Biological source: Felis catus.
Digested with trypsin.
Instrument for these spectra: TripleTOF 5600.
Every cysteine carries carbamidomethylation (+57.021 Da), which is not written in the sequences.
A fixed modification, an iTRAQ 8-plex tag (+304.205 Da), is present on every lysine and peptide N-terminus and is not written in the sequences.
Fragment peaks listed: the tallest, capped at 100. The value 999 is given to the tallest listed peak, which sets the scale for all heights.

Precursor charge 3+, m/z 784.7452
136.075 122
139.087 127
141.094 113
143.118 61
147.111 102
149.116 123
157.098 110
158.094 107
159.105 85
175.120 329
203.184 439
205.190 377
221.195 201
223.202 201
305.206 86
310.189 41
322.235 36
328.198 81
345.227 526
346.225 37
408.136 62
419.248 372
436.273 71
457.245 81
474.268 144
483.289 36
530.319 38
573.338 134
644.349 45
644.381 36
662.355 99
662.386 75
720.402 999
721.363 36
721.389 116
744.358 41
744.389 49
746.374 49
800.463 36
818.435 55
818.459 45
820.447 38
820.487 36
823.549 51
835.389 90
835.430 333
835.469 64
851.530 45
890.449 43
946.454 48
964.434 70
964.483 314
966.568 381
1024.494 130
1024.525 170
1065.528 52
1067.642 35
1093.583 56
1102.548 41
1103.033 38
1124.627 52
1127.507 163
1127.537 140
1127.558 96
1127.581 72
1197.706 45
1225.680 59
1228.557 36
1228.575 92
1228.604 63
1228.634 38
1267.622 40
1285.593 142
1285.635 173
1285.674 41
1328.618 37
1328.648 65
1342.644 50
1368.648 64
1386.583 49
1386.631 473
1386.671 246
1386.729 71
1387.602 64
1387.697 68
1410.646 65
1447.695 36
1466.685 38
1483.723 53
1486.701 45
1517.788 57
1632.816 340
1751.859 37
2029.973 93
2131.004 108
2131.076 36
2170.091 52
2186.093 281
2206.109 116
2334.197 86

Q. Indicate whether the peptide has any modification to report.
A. No, there is none to report.

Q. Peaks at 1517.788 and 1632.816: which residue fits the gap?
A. With a residue mass of 115.027, aspartate (D) matches the gap of 115.028.

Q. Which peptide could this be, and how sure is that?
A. NKDTGTYEDFVEGLR
Conf.: almost certain

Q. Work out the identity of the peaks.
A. y1 175.12; y3 345.23; y4 474.27; y5 573.34; y6 720.40; y7 835.43; y8 964.48; y9 1127.54; y10 1228.58; y11 1285.59; y12 1386.67; b1 419.25; b3 966.57; b4 1067.64; b6 1225.68; b8 1517.79; b9 1632.82; b10^2 890.45; y1-17 158.09; y3-17 328.20; y4-17 457.25; y8-18 946.45; y12-18 1368.65; b13-17^2 1024.49; a2 823.55; a6 1197.71; internal YED 408.14; imm Y 136.08

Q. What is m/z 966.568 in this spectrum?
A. m/z 966.568: b3, the first 3 residues (NKD), charge 1+.

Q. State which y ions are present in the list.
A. y1, y3, y4, y5, y6, y7, y8, y9, y10, y11 and y12.